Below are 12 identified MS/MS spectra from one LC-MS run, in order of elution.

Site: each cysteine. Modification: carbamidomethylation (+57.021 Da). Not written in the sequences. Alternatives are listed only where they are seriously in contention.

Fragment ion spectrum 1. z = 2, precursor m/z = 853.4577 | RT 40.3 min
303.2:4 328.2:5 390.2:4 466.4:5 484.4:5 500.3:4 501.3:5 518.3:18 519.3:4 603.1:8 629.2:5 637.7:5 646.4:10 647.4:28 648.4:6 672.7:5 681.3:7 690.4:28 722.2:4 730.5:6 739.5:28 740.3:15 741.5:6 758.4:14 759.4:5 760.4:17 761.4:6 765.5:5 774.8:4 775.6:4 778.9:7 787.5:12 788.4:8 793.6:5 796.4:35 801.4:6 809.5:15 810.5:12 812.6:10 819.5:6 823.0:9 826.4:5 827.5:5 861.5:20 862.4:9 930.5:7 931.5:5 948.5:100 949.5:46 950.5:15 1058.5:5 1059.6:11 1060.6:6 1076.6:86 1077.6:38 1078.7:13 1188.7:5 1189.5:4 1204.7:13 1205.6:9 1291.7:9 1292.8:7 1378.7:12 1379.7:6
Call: DIVSSKKSTIEQSQR
Estimated probability: 99%
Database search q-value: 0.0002
Observed mass: 1704.901 Da
Annotated peaks:
303.2 y2 +QR
390.2 y3 +S
518.3 y4 +Q
647.4 y5 +E
760.4 y6 +I
861.5 y7 +T
948.5 y8 +S
1076.6 y9 +K
1204.7 y10 +K
1291.7 y11 +S
646.4 y11++
1378.7 y12 +S
690.4 y12++
739.5 y13++ +V
796.4 y14++ +I
328.2 b3 +DIV
758.4 b7
1059.6 b10 +STI
1188.7 b11 +E
500.3 y4-H2O
501.3 y4-NH3
930.5 y8-H2O
1058.5 y9-H2O
519.3 y4 M+1
648.4 y5 M+1
759.4 b7 M+1
761.4 y6 M+1
862.4 y7 M+1
949.5 y8 M+1
1060.6 b10 M+1
1077.6 y9 M+1
1189.5 b11 M+1
1205.6 y10 M+1
1292.8 y11 M+1
1379.7 y12 M+1

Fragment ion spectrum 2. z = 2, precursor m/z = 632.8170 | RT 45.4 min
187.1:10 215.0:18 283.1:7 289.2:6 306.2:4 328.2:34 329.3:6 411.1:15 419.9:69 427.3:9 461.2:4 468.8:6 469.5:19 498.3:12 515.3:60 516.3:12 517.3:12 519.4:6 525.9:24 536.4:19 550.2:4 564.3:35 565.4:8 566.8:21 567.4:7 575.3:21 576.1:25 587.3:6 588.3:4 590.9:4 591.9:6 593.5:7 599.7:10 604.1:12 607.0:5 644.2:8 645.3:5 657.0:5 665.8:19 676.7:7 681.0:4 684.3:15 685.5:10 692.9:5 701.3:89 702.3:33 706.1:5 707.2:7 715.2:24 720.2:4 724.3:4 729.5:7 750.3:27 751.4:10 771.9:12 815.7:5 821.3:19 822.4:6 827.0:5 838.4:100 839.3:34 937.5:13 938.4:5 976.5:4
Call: DVLVHGEPERN
Estimated probability: 99%
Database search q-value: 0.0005
Observed mass: 1263.619 Da
Annotated peaks:
289.2 y2 +RN
515.3 y4 +PE
644.2 y5 +E
701.3 y6 +G
838.4 y7 +H
419.9 y7++
937.5 y8 +V
469.5 y8++
525.9 y9++ +L
575.3 y10++ +V
215.0 b2 +DV
328.2 b3 +L
427.3 b4 +V
564.3 b5 +H
750.3 b7 +GE
976.5 b9 +PE
498.3 y4-NH3
684.3 y6-NH3
821.3 y7-NH3
187.1 a2
536.4 a5
516.3 y4 M+1
565.4 b5 M+1
702.3 y6 M+1
751.4 b7 M+1
822.4 y7-NH3 M+1
839.3 y7 M+1
938.4 y8 M+1

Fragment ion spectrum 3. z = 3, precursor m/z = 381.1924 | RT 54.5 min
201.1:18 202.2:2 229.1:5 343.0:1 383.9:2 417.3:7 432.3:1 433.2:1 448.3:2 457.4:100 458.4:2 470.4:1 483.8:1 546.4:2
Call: DIFNGRKYE
Estimated probability: 90%
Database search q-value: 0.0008
Observed mass: 1140.555 Da
Annotated peaks:
457.4 y7++
229.1 b2 +DI
201.1 a2

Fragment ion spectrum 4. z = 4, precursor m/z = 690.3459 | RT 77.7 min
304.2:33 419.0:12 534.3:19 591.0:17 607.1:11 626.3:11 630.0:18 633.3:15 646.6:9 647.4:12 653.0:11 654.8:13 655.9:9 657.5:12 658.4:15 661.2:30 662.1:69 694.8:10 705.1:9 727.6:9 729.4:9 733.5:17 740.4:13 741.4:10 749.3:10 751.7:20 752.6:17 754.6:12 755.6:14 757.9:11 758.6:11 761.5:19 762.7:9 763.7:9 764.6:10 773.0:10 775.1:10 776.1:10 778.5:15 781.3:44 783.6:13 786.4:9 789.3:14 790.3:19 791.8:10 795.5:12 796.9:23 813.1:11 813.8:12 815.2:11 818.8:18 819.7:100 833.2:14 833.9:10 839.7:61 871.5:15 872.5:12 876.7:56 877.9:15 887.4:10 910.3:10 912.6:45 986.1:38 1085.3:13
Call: DKKAFAQFASYIHAYKQNIDDER
Estimated probability: 99%
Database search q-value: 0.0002
Observed mass: 2757.354 Da
Annotated peaks:
304.2 y2 +ER
534.3 y4 +DD
647.4 y5 +I
694.8 y11++
751.7 y12++ +I
833.2 y13++ +Y
876.7 y14++ +S
1085.3 y18++
754.6 b13++
761.5 y6 or a7
871.5 b15++ or y7-H2O

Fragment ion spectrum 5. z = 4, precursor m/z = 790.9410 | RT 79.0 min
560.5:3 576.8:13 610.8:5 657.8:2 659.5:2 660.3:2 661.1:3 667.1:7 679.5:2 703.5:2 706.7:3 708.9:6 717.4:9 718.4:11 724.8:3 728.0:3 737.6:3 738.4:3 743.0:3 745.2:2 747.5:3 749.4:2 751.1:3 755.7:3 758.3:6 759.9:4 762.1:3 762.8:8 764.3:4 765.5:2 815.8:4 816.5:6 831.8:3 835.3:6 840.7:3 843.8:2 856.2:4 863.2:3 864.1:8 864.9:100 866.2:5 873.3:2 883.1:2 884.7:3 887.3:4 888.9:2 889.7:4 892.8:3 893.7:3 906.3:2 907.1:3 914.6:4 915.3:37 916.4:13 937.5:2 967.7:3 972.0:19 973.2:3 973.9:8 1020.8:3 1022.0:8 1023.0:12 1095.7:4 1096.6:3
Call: DKGIKTKSLFTITPGSEQVRATLTRDGQL
Estimated probability: 90%
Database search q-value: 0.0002
Observed mass: 3159.735 Da
Annotated peaks:
864.9 y16++
576.8 y16+++
915.3 y17++ +T
972.0 y18++ +I
1022.0 y19++ +T
717.4 b13++
762.8 y21-H2O+++ or y21-NH3+++

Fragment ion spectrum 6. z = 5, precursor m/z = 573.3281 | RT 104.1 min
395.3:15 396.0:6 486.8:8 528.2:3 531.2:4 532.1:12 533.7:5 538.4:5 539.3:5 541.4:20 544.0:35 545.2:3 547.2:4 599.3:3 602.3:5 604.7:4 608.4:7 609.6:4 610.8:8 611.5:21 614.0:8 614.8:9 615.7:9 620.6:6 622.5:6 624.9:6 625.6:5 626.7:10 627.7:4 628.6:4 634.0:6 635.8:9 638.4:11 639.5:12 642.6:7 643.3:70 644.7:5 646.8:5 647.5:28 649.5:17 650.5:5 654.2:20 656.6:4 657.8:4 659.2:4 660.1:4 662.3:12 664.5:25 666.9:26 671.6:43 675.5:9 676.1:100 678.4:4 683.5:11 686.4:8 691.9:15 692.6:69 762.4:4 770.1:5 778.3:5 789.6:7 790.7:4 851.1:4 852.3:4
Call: DSFNIDRARLLRNFLIEPLRKIY
Estimated probability: 90%
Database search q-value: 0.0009
Observed mass: 2861.604 Da
Annotated peaks:
692.6 y5
789.6 y6 +P
395.3 y6++
611.5 b15+++
790.7 y6 M+1

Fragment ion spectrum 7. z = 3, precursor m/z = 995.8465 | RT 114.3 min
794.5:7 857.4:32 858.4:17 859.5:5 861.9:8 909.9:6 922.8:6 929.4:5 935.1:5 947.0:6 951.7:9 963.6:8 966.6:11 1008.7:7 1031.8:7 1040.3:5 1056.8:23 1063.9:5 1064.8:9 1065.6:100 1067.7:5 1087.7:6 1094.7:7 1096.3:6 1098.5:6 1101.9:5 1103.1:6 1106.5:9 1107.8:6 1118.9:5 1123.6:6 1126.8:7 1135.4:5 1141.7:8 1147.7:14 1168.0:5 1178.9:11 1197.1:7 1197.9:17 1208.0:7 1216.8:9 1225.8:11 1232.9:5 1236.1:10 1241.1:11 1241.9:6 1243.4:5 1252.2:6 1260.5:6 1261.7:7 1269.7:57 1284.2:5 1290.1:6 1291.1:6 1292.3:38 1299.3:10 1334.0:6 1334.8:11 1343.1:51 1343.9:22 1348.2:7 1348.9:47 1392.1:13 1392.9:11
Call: DSVFGSTTEVAQLKKNYFLPENIISNA
Estimated probability: 90%
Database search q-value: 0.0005
Observed mass: 2984.518 Da
Annotated peaks:
857.4 y8
1096.3 y19++
1241.1 y22++ +STT
1343.1 y24++ +FG
1348.2 b24++
1392.1 b25++ or y25++
858.4 y8 M+1

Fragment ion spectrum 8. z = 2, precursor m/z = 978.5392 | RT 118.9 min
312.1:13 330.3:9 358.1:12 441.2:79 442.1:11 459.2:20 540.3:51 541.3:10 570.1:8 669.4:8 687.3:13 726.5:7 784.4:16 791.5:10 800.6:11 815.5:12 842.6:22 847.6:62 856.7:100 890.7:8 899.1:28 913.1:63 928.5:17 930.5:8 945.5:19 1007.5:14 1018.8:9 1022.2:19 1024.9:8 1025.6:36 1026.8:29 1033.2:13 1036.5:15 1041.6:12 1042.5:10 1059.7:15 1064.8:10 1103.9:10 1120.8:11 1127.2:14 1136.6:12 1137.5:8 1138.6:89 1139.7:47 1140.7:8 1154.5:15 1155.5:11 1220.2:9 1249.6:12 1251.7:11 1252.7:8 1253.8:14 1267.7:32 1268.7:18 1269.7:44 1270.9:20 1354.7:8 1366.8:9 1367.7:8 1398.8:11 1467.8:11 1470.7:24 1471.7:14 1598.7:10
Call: [Acetyl]-SDITVEPIGKQMEKLIL
Estimated probability: 95%
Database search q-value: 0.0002
Observed mass: 1955.064 Da
Annotated peaks:
1059.7 y9
1269.7 y11 +PI
1398.8 y12 +E
358.1 b3 +[Acetyl]-SDI
459.2 b4 +T
687.3 b6 +VE
784.4 b7 +P
1470.7 b13
1598.7 b14 +K
913.1 b16++ +LI
1041.6 y9-H2O
1251.7 y11-H2O
441.2 b4-H2O
540.3 b5-H2O
669.4 b6-H2O
330.3 a3
847.6 y15-H2O++ or b15-H2O++
856.7 y15++ or b15++
442.1 b4-H2O M+1
541.3 b5-H2O M+1
1042.5 y9-H2O M+1
1270.9 y11 M+1
1471.7 b13 M+1

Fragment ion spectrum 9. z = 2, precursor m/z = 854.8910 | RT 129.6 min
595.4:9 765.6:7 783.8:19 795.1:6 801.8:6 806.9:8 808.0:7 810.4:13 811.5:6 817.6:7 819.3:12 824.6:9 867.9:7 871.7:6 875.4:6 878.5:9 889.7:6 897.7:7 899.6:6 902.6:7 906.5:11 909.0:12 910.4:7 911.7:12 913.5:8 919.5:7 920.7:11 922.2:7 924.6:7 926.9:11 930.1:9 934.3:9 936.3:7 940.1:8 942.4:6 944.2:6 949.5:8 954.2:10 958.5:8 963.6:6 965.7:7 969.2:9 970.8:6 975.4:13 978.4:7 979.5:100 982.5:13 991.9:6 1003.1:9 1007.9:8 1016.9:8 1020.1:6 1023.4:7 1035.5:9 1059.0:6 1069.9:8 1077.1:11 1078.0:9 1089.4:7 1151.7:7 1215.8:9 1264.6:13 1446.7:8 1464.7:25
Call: DIDYLNEACGLSLPE
Estimated probability: 90%
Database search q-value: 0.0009
Observed mass: 1707.767 Da
Annotated peaks:
975.4 y9
1089.4 y10 +N
934.3 b8
1264.6 b11 +CGL
1464.7 b13 +SL
1446.7 b13-H2O

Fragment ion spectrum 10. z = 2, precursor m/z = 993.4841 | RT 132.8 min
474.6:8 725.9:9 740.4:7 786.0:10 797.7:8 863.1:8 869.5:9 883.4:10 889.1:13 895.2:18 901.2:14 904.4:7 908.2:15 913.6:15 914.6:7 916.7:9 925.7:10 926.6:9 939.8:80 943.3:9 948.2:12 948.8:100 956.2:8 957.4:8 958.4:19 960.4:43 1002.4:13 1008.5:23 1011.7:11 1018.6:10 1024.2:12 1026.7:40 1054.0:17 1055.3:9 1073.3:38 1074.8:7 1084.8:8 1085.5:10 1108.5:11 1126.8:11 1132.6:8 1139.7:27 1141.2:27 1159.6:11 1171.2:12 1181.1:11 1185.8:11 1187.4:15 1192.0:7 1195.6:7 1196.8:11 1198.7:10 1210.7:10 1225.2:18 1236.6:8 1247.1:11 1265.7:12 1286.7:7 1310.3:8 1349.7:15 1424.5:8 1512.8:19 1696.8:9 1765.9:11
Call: DTGTVYIYLPEDTVESIA
Estimated probability: 90%
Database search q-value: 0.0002
Observed mass: 1984.954 Da
Annotated peaks:
960.4 y9
1073.3 y10 +L
1236.6 y11 +Y
1512.8 y13 +YI
913.6 b8
1026.7 b9 +L
1696.8 b15
895.2 b8-H2O
1008.5 b9-H2O
1765.9 b16-H2O
1349.7 y12 or b12-H2O
914.6 b8 M+1

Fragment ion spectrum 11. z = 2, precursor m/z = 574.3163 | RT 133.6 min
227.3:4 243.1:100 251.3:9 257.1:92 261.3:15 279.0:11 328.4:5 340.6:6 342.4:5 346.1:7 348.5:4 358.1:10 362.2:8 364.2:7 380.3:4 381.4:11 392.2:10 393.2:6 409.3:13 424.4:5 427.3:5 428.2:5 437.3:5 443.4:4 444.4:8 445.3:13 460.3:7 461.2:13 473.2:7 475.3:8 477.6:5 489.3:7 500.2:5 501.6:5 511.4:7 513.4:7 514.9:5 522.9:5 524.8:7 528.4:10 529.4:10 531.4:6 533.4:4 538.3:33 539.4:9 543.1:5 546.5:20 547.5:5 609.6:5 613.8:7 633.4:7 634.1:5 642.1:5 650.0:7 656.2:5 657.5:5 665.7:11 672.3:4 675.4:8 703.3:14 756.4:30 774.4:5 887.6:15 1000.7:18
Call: DYLPLTALIE
Estimated probability: 99%
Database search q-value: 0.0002
Observed mass: 1146.618 Da
Annotated peaks:
261.3 y2 +IE
445.3 y4 +AL
546.5 y5 +T
756.4 y7 +PL
279.0 b2 +DY
392.2 b3 +L
489.3 b4 +P
703.3 b6 +LT
774.4 b7 +A
887.6 b8 +L
1000.7 b9 +I
243.1 y2-H2O
427.3 y4-H2O
528.4 y5-H2O
251.3 a2
364.2 a3
461.2 a4
675.4 a6
547.5 y5 M+1

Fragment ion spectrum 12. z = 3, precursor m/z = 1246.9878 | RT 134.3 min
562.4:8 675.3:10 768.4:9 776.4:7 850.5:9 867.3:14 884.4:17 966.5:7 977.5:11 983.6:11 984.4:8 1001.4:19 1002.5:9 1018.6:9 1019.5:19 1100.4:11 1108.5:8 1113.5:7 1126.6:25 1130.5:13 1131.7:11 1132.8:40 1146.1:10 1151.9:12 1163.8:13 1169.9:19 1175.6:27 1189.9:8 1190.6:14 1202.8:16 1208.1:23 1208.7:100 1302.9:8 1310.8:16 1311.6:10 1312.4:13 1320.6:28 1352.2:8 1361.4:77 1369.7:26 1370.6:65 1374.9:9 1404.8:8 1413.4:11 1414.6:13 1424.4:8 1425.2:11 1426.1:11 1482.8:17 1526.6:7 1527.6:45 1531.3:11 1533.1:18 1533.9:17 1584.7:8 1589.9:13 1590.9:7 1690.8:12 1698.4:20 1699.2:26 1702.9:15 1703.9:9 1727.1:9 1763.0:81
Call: DVFEALTNSGIIDTLIAQGKEYLFVSNIDNLGAVV
Estimated probability: 99%
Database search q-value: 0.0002
Observed mass: 3737.942 Da
Annotated peaks:
1001.4 y10
983.6 y18++
1425.2 y27++
1533.1 y29++ +TN
1763.0 y33++
562.4 b5
675.3 b6 +L
776.4 b7 +T
977.5 b9 +NS
1702.9 b16
1108.5 b21++
1320.6 b24++ +YLF
1369.7 b25++ +V
1413.4 b26++ +S
1526.6 b28++ +NI
1584.7 b29++ +D
1130.5 b11-NH3
1002.5 y10 M+1
1131.7 b11-NH3 M+1
1703.9 b16 M+1

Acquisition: The analysed material came from Schizosaccharomyces pombe OY26. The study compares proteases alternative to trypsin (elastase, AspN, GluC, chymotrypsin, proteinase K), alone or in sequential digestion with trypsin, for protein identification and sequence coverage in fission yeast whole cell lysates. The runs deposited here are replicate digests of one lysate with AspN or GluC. Conditions of this sample: strain: oy26; material: whole cell lysate; extract: in-gel digest with AspN. For digestion, Asp-N was used. Spectra were acquired by CID fragmentation; the instrument was LTQ Orbitrap Elite. The fragment scans are low resolution (about ±0.5 m/z).